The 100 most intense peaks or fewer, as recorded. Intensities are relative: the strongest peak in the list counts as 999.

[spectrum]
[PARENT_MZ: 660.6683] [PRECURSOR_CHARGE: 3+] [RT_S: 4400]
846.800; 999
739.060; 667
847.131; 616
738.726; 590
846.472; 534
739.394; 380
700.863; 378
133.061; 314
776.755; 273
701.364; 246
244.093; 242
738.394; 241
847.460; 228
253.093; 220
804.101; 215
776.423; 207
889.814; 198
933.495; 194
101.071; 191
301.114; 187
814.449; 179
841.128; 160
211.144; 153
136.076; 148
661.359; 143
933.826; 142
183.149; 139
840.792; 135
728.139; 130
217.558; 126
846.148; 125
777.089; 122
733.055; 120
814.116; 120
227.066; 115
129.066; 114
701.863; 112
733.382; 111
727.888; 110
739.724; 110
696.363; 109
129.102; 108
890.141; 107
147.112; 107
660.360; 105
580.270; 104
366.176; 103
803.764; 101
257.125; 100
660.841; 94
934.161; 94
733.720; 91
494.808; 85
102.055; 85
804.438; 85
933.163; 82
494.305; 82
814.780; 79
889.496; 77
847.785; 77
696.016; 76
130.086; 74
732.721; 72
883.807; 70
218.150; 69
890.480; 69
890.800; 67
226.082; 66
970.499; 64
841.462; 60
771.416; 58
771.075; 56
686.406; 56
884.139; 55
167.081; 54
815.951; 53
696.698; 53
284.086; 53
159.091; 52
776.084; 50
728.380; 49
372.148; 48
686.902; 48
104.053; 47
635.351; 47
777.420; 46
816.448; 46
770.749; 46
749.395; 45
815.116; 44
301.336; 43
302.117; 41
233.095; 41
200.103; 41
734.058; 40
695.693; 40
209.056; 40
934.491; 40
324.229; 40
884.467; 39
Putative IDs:
1. DHIVDPRDNILIECEAK [90%]
Mods: none
Elemental formula: C84H138N24O29S
Theoretical neutral mass: 1978.9782 Da
Mass error: +2.4 ppm
Share of listed intensity explained: 12%
Cleavages seen: 5 of 16
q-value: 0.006
Source protein: Neurofascin (Nfasc, Q810U3)
Organism: Mus musculus
Precursor neutral mass: 1978.983 Da
Order not shown by the fragments: D1-H2, V4-D5, P6-E15
Fragment matches:
ion	m/z
E immonium	102.055
y1-H2O	129.102
y1-NH3	130.086
y1	147.112
y2	218.150
b2	253.093
b3	366.176
b5	580.270
y12++	700.863
y12++ isotope	701.364
y12++ 2nd isotope	701.863

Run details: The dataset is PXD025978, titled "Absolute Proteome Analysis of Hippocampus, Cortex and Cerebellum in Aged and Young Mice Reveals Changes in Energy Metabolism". Sample species: Mus musculus. Experimental condition: strain: C57BL/10J; extract: SDS lysate, MED FASP LysC and trypsin digest. Cleaved with trypsin. Which instrument and fragmentation? Q Exactive HF and HCD.